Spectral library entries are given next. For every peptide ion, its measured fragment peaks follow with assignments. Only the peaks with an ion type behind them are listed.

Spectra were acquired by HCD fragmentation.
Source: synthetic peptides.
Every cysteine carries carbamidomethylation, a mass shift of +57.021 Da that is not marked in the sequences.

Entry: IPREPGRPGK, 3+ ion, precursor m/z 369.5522
129.102 [0.01] y1-H2O, 254.161 [0.04] internal-PR, 301.187 [0.03] y3, 306.185 [0.02] y6(2+), 331.858 [0.04] y9(3+),
383.204 [0.03] internal-PRE, 440.243 [0.02] y8-NH3(2+), 448.756 [0.02] y8(2+), 480.257 [0.02] internal-PREP, 488.278 [0.06] y9-H2O(2+),
488.772 [0.21] y9-NH3(2+), 496.289 [0.02] b4, 497.283 [1.00] y9(2+), 514.309 [0.02] y5, 594.339 [0.01] y6-NH3,
611.362 [0.07] y6, 722.395 [0.01] y7-H2O, 740.406 [0.03] y7
Conf.: 0.99

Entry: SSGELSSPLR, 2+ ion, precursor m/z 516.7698
147.077 [0.12] a2, 175.071 [0.31] b2, 175.119 [0.16] y1, 187.072 [0.11] internal-GE, 214.082 [0.11] b3-H2O,
232.094 [0.05] b3, 300.156 [0.10] internal-GEL, 333.141 [0.08] a4, 343.125 [0.13] b4-H2O, 361.136 [0.40] b4,
385.256 [0.18] y3, 429.739 [0.06] y8(2+), 446.225 [0.10] a5, 456.209 [0.12] b5-H2O, 472.288 [0.36] y4,
474.219 [0.30] b5, 507.765 [0.65] parent-H2O(2+), 543.238 [0.05] b6-H2O, 559.320 [1.00] y5, 561.250 [0.09] b6,
672.405 [0.64] y6, 801.450 [0.10] y7, 858.468 [0.36] y8
Conf.: 0.99

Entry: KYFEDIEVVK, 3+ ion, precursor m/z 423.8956
102.054 [0.07] imm(E), 120.081 [1.00] imm(F), 129.102 [0.80] y1-H2O, 130.086 [0.33] y1-NH3, 136.076 [0.19] imm(Y),
147.113 [0.54] y1, 173.128 [0.05] y3(2+), 201.123 [0.19] internal-DI-CO, 229.118 [0.17] internal-DI, 246.181 [0.30] y2,
292.165 [0.06] b2, 345.254 [0.12] y3, 392.145 [0.06] internal-FED, 421.223 [0.06] b3-H2O, 439.230 [0.11] b3,
456.279 [0.17] y4-H2O, 474.289 [0.35] y4, 568.277 [0.05] b4, 665.286 [0.11] b5-H2O, 683.304 [0.39] b5
Conf.: 0.99

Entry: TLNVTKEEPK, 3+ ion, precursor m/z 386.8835
129.102 [0.28] y1-H2O, 130.086 [0.06] y1-NH3, 147.113 [0.13] y1, 183.113 [0.05] internal-VT-H2O, 186.124 [0.46] internal-NV-CO,
187.144 [1.00] a2, 197.128 [0.02] b2-H2O, 200.139 [0.02] internal-LN-CO, 201.123 [0.02] internal-VT, 212.139 [0.03] internal-TK-H2O,
214.119 [0.10] internal-NV, 215.139 [0.08] b2, 226.155 [0.11] y2-H2O, 228.134 [0.18] internal-LN, 230.150 [0.09] internal-TK,
244.165 [0.54] y2, 315.167 [0.03] internal-NVT, 329.181 [0.03] b3, 341.182 [0.03] internal-TKE-H2O, 355.198 [0.14] y3-H2O,
359.192 [0.04] internal-TKE, 366.200 [0.07] y6(2+), 373.208 [0.04] y3, 415.735 [0.06] y7(2+), 464.244 [0.05] y8-NH3(2+),
472.756 [0.09] y8(2+), 488.235 [0.13] internal-TKEE, 502.251 [0.12] y4, 529.300 [0.04] b5, 630.346 [0.11] y5,
713.385 [0.03] y6-H2O, 731.394 [0.37] y6, 830.461 [0.06] y7, 944.505 [0.03] y8
Conf.: 0.99

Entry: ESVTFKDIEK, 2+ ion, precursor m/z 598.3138
102.055 [0.10] a1, 120.081 [0.29] imm(F), 129.102 [1.00] y1-H2O, 130.087 [0.45] y1-NH3, 147.113 [0.54] y1,
189.086 [0.14] a2, 199.071 [0.31] b2-H2O, 201.123 [0.15] internal-VT, 217.081 [0.23] b2, 244.130 [0.07] internal-KD,
258.145 [0.24] y2-H2O, 276.157 [0.09] y2, 298.138 [0.12] b3-H2O, 357.214 [0.10] internal-KDI, 389.240 [0.16] y3,
391.198 [0.12] internal-FKD, 399.188 [0.18] b4-H2O, 440.744 [0.10] y7(2+), 486.256 [0.10] y4-H2O, 492.243 [0.23] internal-TFKD,
504.268 [0.26] y4, 589.303 [0.08] parent-H2O(2+), 632.361 [0.23] y5, 779.430 [0.21] y6, 789.382 [0.14] b7-H2O,
807.394 [0.09] b7, 880.477 [0.30] y7
Conf.: 0.99